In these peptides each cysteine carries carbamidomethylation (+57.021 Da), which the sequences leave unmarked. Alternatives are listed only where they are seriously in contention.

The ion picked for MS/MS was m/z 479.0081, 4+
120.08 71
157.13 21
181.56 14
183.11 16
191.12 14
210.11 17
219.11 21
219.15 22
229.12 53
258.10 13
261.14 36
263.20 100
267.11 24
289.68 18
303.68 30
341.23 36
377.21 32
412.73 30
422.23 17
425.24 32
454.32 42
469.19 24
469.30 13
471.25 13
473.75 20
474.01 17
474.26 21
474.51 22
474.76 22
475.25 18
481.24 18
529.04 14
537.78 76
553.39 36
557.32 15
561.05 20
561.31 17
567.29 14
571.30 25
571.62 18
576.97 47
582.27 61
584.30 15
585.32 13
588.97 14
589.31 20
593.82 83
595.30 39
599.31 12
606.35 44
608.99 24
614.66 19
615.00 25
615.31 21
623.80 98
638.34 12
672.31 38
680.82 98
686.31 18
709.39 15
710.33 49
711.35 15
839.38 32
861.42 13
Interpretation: ALRLVNGDGRCQGRVEI
Match confidence: high, 99%
Modifications: only the fixed ones; Elemental formula: C78H137N29O25S; Calculated monoisotopic mass: 1912.0061 Da; Intensity explained: 37%; Cleavages seen: 10 of 16; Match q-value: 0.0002; Protein: Scavenger receptor cysteine-rich domain-containing protein DMBT1 (DMBT1, Q9UGM3); Residues: 101-117; Organism: Homo sapiens; Neutral mass: 1912.003 Da; Order not shown by the fragments: G9-R10, C11-V15, E16-I17
Fragment annotation: 680.82 is y12++ | 623.80 is y11++ | 537.78 is y9++ | 576.97 is y15+++ | 454.32 is b4 | 595.30 is y10++ | 672.31 is y12-NH3++ | 261.14 is y2 | 553.39 is b5 | 341.23 is b3 | 615.00 is y16+++ M+1 | 474.51 is precursor-H2O++++ | 219.15 is b4-NH3++ | 474.76 is precursor-NH3++++ | 157.13 is a2 | 614.66 is y16+++ | 861.42 is y7 | 638.34 is precursor+++

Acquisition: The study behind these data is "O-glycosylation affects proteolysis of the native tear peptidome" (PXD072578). Biological source: Homo sapiens. Endogenous (native) tear fluid peptides were profiled to characterise circulating O-glycopeptides and how O-glycan proximity affects proteolytic cleavage. Tear fluid from two individual donors and one pooled sample was analysed label-free without enzymatic digestion. The sample: material: tear fluid; extract: endogenous peptides (10 kDa filtrate). Enzyme: none (no digestion step). MS instrument: Orbitrap Eclipse | fragmentation: HCD.